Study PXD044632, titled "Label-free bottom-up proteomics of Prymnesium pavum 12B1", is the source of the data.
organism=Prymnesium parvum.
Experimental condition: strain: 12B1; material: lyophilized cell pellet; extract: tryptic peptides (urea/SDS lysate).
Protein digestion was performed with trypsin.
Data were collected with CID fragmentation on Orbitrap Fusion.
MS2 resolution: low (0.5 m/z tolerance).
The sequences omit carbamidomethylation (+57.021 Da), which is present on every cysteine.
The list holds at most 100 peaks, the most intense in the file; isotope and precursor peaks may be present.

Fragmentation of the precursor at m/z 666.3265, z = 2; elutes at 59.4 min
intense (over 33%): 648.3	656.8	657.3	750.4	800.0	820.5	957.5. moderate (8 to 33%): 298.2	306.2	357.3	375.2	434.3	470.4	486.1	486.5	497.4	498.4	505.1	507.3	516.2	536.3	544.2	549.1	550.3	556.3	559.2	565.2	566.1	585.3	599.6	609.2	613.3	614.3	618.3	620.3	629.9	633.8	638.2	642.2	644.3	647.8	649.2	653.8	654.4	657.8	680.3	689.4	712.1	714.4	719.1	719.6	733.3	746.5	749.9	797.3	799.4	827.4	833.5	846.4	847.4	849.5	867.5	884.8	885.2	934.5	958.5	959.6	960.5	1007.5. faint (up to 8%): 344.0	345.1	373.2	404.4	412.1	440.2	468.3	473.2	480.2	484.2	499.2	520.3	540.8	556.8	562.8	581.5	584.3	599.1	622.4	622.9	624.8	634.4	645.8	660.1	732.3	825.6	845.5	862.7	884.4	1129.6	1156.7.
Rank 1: DVCHTVIFANR - very high
Formula: C57H90N18O17S
Theoretical neutral mass: 1330.6452 Da
Error: -5.1 ppm
Intensity explained: 20%
Backbone bonds with an ion: 5 of 10
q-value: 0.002
Peaks accounted for: 375.2 [b3] | 484.2 [a4] | 507.3 [y4] | 613.3 [b5] | 620.3 [y5] | 657.3 [prec-18(2+)] | 712.1 [b6] | 719.6 [y6] | 820.5 [y7] | 825.6 [b7] | 957.5 [y8] | 958.5 [y8 M+1] | 1129.6 [a10]